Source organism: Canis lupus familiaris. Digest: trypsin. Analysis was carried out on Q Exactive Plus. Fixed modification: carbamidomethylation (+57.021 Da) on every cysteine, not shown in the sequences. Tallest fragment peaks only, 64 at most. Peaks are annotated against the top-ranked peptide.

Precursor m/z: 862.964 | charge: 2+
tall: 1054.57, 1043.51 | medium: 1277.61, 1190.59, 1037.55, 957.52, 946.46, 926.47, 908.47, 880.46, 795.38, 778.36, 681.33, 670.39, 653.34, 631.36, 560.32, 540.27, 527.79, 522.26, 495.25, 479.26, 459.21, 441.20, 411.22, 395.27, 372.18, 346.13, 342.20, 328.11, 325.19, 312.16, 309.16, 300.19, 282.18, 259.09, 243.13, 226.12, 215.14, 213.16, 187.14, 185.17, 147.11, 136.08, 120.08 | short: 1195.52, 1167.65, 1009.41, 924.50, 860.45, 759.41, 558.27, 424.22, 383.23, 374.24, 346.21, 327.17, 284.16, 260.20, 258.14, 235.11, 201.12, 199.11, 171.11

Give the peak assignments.
y1 +K (147.11), y2 +I (260.20), y3 +N (374.24), y4 +W (560.32), y5 +A (631.36), y7 +GA (759.41), y8 +T (860.45), y9 +P (957.52), y9(2+) (479.26), y10 +P (1054.57), y10(2+) (527.79), y11 +L (1167.65), b2 +VL (213.16), b3 +E (342.20), b5 +ES (558.27), y10-NH3 (1037.55), b5-H2O (540.27), b6-H2O (653.34), a2 (185.17), int PT-CO (171.11), int PT (199.11), int SL (201.12), int LE-CO (215.14), int LE (243.13), int EE (259.09), int PTGA (327.17), int EES-H2O (328.11), int EES (346.13), int LEE (372.18), int PPTGA (424.22), int LEES (459.21), int PPTGAA (495.25)

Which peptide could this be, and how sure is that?
VLEESLPPTGAAWNIK
ID confidence: very high